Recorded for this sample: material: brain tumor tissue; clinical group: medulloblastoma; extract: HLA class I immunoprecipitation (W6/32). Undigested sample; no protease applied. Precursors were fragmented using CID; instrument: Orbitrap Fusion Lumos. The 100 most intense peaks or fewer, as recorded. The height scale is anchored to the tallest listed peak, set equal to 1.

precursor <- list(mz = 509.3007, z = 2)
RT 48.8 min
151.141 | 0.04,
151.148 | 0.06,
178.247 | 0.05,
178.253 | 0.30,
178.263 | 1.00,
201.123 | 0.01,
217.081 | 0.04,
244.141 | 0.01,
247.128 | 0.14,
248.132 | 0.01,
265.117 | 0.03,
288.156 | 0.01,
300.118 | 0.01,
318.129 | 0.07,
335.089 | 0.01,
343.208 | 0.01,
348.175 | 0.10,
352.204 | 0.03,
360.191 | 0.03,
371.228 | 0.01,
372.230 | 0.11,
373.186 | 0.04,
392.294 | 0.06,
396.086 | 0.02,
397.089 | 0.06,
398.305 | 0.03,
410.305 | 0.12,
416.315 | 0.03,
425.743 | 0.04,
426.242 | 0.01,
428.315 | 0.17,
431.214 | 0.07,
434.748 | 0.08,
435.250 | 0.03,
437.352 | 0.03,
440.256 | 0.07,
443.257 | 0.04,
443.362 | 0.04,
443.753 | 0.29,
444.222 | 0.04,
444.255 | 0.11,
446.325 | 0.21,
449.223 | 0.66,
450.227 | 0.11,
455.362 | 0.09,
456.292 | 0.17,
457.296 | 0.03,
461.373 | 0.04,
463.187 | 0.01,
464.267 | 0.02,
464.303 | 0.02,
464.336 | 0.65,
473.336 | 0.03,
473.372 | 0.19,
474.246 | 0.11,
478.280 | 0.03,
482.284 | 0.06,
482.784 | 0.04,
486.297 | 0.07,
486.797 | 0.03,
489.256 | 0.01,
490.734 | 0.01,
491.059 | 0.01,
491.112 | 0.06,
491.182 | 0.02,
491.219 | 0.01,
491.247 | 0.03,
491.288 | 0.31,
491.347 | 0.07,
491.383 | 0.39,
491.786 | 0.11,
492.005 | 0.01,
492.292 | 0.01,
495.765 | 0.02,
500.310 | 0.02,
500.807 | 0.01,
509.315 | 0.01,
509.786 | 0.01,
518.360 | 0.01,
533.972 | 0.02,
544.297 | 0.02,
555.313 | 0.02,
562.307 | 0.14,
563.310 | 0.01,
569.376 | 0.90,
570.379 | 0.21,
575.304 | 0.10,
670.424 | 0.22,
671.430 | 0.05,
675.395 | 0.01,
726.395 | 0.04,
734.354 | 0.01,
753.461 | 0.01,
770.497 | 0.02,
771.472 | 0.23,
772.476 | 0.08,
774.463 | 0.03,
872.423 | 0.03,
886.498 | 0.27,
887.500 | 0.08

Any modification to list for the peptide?
Nope.

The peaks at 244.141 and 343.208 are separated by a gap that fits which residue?
The distance between the peaks is 99.067, which fits the residue mass of valine (V), 99.068.

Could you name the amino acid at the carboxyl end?
Leucine or isoleucine, i.e. L/I.

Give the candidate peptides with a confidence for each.
SRVLITTDL
How sure: high

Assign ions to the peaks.
y_2+ at 247.128 | y_3+ at 348.175 | y_4+ at 449.223 | y_5+ at 562.307 | y_6+ at 675.395 | y_7+ at 774.463 | b_2+ at 244.141 | b_3+ at 343.208 | b_4+ at 456.292 | b_5+ at 569.376 | b_6+ at 670.424 | b_7+ at 771.472 | b_8+ at 886.498 | b_8++ at 443.753 | y_4-H2O+ at 431.214 | y_5-H2O+ at 544.297 | b_7-H2O+ at 753.461 | b_8-H2O++ at 434.748 | int TTD-H2O at 300.118 | int TTD at 318.129 | y_2+ isotope at 248.132 | b_8-H2O++ isotope at 435.250 | b_8++ isotope at 444.255 | y_4+ isotope at 450.227 | b_4+ isotope at 457.296 | y_5+ isotope at 563.310 | b_5+ isotope at 570.379 | b_6+ isotope at 671.430 | b_7+ isotope at 772.476 | b_8+ isotope at 887.500